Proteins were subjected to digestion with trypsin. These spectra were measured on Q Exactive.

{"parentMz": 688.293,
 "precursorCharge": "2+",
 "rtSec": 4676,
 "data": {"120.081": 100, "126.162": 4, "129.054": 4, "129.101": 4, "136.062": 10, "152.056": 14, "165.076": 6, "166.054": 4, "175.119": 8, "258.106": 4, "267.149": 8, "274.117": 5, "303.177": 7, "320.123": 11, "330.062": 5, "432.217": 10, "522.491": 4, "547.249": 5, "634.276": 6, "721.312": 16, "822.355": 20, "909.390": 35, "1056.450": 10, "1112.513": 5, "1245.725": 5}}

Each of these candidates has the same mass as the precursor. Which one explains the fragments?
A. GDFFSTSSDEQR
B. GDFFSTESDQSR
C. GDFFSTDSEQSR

A, peptide GDFFSTSSDEQR. Tally of matched b and y ions: 10 for A, 6 for B and 6 for C.

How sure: 99%
Labelled peaks:
y1 175.119
y2 303.177
y3 432.217
y4 547.249
y5 634.276
y6 721.312
y7 822.355
y8 909.390
y9 1056.450
b3 320.123
internal EQ 258.106
immonium F 120.081